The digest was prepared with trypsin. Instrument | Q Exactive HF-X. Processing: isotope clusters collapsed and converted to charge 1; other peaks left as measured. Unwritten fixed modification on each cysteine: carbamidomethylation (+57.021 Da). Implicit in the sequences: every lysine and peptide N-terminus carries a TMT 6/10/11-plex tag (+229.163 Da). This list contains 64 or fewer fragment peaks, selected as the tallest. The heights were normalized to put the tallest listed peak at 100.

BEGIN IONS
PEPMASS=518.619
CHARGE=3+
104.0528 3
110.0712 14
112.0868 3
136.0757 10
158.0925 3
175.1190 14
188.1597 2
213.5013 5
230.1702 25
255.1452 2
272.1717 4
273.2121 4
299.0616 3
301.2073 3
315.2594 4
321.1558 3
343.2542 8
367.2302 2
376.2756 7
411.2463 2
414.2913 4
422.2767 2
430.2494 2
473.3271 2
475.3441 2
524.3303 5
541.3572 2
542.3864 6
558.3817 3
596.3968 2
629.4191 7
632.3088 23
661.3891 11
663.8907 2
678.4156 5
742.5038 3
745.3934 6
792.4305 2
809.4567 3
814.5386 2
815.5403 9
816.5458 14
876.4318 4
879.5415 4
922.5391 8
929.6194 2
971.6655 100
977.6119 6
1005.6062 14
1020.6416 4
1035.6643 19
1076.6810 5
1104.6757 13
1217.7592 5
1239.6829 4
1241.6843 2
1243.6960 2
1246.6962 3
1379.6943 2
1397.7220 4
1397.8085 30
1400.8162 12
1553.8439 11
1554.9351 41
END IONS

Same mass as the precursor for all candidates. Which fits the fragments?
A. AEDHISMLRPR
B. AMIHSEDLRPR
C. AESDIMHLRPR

Option C.

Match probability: 99%
Peak assignments: 104.0528 [imm(M)]; 110.0712 [imm(H)]; 112.0868 [imm(R-NH3)]; 158.0925 [y1-NH3]; 175.1190 [y1]; 230.1702 [cleaved tag]; 255.1452 [y2-NH3]; 272.1717 [y2]; 273.2121 [a1]; 301.2073 [b1]; 411.2463 [y3-NH3]; 430.2494 [b2]; 524.3303 [y4-NH3]; 541.3572 [y4]; 632.3088 [b4]; 661.3891 [y5-NH3]; 678.4156 [y5]; 745.3934 [b5]; 792.4305 [y6-NH3]; 809.4567 [y6]; 876.4318 [b6]; 922.5391 [y7]; 1553.8439 [precursor]